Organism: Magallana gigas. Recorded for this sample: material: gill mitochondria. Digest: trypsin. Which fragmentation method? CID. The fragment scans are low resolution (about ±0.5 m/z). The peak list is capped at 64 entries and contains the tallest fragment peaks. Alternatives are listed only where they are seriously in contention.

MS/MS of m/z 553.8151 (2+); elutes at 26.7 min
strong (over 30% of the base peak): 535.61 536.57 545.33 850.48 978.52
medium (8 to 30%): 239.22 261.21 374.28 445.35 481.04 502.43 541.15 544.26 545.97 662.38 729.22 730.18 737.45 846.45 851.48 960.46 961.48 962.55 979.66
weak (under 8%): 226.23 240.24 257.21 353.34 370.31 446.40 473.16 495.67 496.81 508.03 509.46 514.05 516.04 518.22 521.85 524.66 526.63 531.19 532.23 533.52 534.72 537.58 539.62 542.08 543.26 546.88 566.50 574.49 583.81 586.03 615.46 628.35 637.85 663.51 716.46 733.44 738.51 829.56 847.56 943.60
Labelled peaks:
y2 +NK 261.21
y3 +L 374.28
y4 +A 445.35
y5 +E 574.49
y6 +Y 737.45
y7 +L 850.48
y8 +Q 978.52
b2 +KQ 257.21
b3 +L 370.31
b5 +YE 662.38
b6 +A 733.44
b7 +L 846.45
b8 +N 960.46
y8-NH3 961.48
b2-H2O 239.22
b3-NH3 353.34
b6-NH3 716.46
b7-NH3 829.56
b8-NH3 943.60
b8++ or y8-H2O++ 481.04
y4 iso1 446.40
b5 iso1 663.51
y6 iso1 738.51
b7 iso1 847.56
y7 iso1 851.48
y8-NH3 iso1 962.55
y8 iso1 979.66
Peptide matches:
1. KQLYEALNK - 0.99
Modifications: none
Molecular formula: C50H83N13O15
Calculated mass: 1105.6132 Da
Intensity explained: 48%
Cleavages seen: 8 of 8
Measured neutral mass: 1105.616 Da
Order not shown by the fragments: none